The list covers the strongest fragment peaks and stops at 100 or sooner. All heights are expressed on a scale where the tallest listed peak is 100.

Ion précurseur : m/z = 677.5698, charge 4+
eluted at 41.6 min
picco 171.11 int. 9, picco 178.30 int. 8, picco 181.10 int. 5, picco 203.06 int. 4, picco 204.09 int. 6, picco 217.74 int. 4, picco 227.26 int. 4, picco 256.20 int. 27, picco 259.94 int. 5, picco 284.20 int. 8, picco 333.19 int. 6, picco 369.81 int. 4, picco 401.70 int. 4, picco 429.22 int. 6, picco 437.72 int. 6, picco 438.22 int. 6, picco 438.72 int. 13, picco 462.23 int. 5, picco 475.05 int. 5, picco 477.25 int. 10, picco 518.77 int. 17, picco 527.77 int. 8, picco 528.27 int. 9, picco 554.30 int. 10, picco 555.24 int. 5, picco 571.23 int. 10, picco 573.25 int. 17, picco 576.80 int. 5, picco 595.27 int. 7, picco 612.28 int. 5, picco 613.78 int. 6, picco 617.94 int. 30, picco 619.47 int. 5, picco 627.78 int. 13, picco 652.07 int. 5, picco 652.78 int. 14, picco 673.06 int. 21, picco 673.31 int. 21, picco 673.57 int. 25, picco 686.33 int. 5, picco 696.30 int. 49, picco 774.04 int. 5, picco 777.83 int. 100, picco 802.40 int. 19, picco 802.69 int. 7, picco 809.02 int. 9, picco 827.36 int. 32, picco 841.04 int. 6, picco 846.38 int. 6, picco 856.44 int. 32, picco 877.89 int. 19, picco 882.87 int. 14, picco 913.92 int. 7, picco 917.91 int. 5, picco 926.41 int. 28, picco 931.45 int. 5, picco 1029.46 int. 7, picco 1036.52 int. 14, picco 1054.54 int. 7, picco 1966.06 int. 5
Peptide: (cam)-LLKEGEEPTVYSDEEEPKDESAR (0.85); alternatively none of these (0.15)
Modifications: carbamidomethylation on the N-terminus
Chemical formula: C114H179N29O47
Precursor error: -0.3 ppm
Bonds covered: 13 of 22
Source protein: Membrane-associated progesterone receptor component 1 (PGRMC1, O00264)
Taxon: Homo sapiens
Residues whose order the peaks leave open: K3-E7, P17-D19, S21-R23
Fragment assignments:
171.11 → b1
203.06 → internal SD
256.20 → a2
284.20 → b2
333.19 → y3
401.70 → y7++
462.23 → y4
477.25 → b8++
518.77 → b9-H2O++
527.77 → b9++
528.27 → b9++ isotope
595.27 → y10++
617.94 → y16+++
652.78 → y11++
673.06 → parent-H2O++++
673.31 → parent-NH3++++
673.57 → parent-NH3++++ isotope
696.30 → y12++
777.83 → y13++
802.40 → y7
827.36 → y14++
846.38 → y22+++
856.44 → b7
877.89 → y15++
926.41 → y16++
931.45 → y8
1036.52 → b9-H2O
1054.54 → b9

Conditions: The sample is from Homo sapiens. Proteins were digested with trypsin. Instrument used: Orbitrap Fusion Lumos. Fragmentation used: HCD.